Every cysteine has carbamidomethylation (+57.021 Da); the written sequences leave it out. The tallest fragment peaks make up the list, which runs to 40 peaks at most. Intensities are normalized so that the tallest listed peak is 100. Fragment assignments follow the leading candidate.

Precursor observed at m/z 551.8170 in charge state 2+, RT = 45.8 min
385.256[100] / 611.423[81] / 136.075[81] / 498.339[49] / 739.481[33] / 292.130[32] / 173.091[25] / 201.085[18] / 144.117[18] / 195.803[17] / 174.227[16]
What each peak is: {"385.256": "y3", "498.339": "y4", "611.423": "y5", "739.481": "y6", "201.085": "b2", "173.091": "a2", "292.130": "int. YQ", "136.075": "immonium Y"}
Proposed sequence: EAYQLLPIR (prob. 99%)
Mods: none | Bonds covered: 5 of 8 | Residues whose order the peaks leave open: E1-A2, P7-R9

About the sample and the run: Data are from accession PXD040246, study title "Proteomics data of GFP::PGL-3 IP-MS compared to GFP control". Sample: Caenorhabditis elegans. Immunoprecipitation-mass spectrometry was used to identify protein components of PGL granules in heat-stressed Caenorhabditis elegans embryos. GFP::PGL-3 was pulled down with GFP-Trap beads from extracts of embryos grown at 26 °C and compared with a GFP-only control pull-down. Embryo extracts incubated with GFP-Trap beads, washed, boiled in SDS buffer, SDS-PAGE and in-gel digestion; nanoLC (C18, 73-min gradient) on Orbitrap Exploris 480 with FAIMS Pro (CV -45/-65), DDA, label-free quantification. The sample: material: embryos; treatment: heat stress (26 °C); extract: GFP-Trap immunoprecipitation. The enzyme used for digestion was trypsin. Peptides were fragmented with HCD and the spectra were recorded on Orbitrap Exploris 480.